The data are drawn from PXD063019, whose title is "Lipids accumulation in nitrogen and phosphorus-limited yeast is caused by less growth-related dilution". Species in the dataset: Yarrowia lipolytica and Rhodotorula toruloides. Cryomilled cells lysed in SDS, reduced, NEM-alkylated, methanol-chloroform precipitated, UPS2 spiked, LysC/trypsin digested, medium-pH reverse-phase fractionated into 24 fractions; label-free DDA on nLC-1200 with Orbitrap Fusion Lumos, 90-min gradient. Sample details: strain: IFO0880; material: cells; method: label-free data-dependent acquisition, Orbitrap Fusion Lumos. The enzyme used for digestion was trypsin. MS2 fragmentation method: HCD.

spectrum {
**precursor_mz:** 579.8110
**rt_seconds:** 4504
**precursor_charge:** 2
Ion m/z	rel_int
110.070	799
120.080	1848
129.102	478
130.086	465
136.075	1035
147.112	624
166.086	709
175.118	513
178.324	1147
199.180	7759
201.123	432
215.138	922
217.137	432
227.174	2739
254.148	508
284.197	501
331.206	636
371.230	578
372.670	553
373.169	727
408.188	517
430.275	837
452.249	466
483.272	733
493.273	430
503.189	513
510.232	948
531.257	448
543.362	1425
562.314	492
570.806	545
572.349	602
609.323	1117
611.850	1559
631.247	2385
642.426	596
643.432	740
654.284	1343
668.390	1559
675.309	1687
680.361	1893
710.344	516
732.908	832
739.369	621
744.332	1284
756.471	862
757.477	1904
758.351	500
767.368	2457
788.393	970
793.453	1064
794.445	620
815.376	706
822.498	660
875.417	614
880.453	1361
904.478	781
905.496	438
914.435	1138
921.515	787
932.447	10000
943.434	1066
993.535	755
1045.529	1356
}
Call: LLGSLGSHDLF
Confidence: 99%
Modifications: none
Formula: C53H83N13O16
Calculated mass: 1157.6081 Da
Precursor mass error: -0.5 ppm
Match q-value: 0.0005
Neutral mass: 1157.607 Da
Termini: one end was not made by the enzyme
Order not shown by the fragments: G6-S7, H8-D9
Peak assignments:
mz,ion
110.070,H immonium
120.080,F immonium
166.086,y1
199.180,a2
201.123,int SL
227.174,b2
284.197,b3
371.230,b4
531.257,y4
570.806,p-H2O 2+
675.309,y6
788.393,y7
875.417,y8
880.453,b9
914.435,y9-H2O
932.447,y9
993.535,b10
1045.529,y10